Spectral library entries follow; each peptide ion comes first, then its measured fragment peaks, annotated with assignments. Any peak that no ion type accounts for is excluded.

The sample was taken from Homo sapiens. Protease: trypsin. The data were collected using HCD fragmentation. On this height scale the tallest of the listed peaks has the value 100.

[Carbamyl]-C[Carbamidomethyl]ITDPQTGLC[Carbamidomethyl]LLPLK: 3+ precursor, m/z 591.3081
129.103|20 <y1-H2O+>
130.087|13 <y1-NH3+>
133.043|29 <imm(C(cam))>
143.118|8 <internal-GL-CO>
147.113|26 <y1+>
171.113|2 <internal-GL>
183.150|17 <internal-LP-CO>
199.181|4 <internal-LL-CO>
211.145|15 <internal-LP>
227.176|4 <internal-LL>
246.128|12 <internal-LC[Carbamidomethyl]-CO>
260.198|11 <y2+>
274.122|13 <internal-LC[Carbamidomethyl]>
324.229|2 <internal-LLP>
331.144|3 <internal-GLC[Carbamidomethyl]>
339.238|4 <y3-H2O+>
357.250|100 <y3+>
387.208|7 <internal-LC[Carbamidomethyl]L>
470.335|29 <y4+>
583.420|18 <y5+>
726.424|2 <y6-NH3+>
743.450|49 <y6+>
841.344|5 <b7-H2O+>
856.536|6 <y7+>
913.563|6 <y8+>
916.374|17 <b8+>
1011.455|4 <b9-H2O+>
1029.456|6 <b9+>
1189.495|4 <b10+>
Probability: 0.99

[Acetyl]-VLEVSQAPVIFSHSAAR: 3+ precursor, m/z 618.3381
101.072|33 <imm(Q)>
102.055|23 <imm(E)>
110.072|31 <imm(H)>
114.092|64 <a1+>
120.081|100 <imm(F)>
158.092|8 <y1-NH3+>
175.119|60 <y1+>
227.175|99 <a2+>
237.160|13 <b2-H2O+>
255.170|40 <b2+>
287.135|14 <internal-SQA>
297.155|8 <internal-QAP>
315.165|14 <internal-VSQ>
384.215|32 <b3+>
542.798|23 <y10++>
628.315|36 <y6+>
775.390|51 <y7+>
888.474|34 <y8+>
987.532|17 <y9+>
1084.591|83 <y10+>
1155.622|17 <y11+>
Probability: 0.99